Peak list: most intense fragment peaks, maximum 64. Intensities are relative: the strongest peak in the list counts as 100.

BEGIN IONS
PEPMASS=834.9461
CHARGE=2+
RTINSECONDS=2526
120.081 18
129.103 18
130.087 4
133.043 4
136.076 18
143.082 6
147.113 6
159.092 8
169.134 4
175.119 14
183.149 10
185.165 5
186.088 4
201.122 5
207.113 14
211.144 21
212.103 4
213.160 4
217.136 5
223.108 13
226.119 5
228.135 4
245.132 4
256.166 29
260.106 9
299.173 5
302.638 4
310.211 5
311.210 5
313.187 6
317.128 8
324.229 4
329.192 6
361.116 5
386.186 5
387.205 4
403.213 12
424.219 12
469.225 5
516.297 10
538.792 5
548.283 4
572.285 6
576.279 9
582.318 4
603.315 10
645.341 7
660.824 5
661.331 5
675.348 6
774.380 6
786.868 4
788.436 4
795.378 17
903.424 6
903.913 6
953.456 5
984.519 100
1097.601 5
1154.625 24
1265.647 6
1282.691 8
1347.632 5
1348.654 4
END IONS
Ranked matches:
1. AALMQGIPLEELPMR, probability 99%
Molecular formula: C73H125N19O21S2; Monoisotopic mass: 1667.8739 Da; Mass error: +2.3 ppm; Backbone bonds with an ion: 11 of 14; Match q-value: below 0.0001; Source protein: Small ribosomal subunit protein mS40 (EmuJ_000546300, A0A068Y7I0); Organism: Echinococcus multilocularis; Observed mass: 1667.878 Da; Order taken from the database: P8-L9, P13-M14
Assigned peaks: b2 143.08 | y1 175.12 | internal IP-CO 183.15 | internal QG 186.09 | internal IP 211.14 | internal LM-CO 217.14 | internal LM 245.13 | b3 256.17 | internal MQ 260.11 | internal QGI 299.17 | internal MQG 317.13 | internal IPL 324.23 | y3-NH3 386.19 | b4 387.21 | y3 403.21 | y4 516.30 | b6 572.29 | y5 645.34 | y6 774.38 | y8 984.52 | y9 1097.60 | y10 1154.63 | y11-NH3 1265.65 | y11 1282.69

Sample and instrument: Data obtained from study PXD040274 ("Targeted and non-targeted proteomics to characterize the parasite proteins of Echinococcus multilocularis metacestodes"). Sample: Echinococcus multilocularis. The study characterises the proteome of in vitro grown Echinococcus multilocularis metacestodes, comparing vesicle tissue, vesicle fluid and conditioned culture medium, plus vesicle fluid from infected mice, and uses targeted proteomics to follow uptake of HA-tagged antigen B subunits. Sample details: material: metacestode vesicle tissue; method: nanoLC C18, Q Exactive, data-dependent label-free. Protease for the digest: trypsin. Fragmentation: HCD.